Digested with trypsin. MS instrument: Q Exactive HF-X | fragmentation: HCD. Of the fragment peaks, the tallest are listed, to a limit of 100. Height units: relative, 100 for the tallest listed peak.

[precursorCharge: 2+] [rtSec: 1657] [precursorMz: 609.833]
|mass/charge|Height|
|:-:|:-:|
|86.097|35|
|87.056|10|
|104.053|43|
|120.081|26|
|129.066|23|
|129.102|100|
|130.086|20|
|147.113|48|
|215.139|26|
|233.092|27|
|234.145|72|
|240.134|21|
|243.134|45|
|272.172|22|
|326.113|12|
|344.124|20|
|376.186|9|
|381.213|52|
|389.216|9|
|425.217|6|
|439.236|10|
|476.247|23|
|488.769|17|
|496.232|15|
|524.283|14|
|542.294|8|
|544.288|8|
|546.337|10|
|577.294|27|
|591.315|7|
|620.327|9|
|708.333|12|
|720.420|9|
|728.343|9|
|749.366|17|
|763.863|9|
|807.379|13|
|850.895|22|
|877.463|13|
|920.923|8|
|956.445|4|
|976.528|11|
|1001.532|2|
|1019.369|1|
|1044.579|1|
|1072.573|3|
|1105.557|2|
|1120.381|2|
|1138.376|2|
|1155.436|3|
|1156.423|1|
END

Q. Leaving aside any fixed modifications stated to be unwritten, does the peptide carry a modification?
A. No reportable modification.

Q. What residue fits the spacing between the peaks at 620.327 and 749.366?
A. Gap of 129.039 observed, consistent with residue mass 129.043 for glutamate (E).

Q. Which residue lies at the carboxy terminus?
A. That is lysine (K).

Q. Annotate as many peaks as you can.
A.
y1	147.113
y2	234.145
y6	620.327
y7	749.366
y8	877.463
y8(2+)	439.236
y9	976.528
y9(2+)	488.769
b2	243.134
y1-H2O	129.102
y1-NH3	130.086
y10-H2O(2+)	544.288
a2	215.139
imm. L/I	86.097

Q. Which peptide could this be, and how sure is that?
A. LEVKESGLESK [0.99]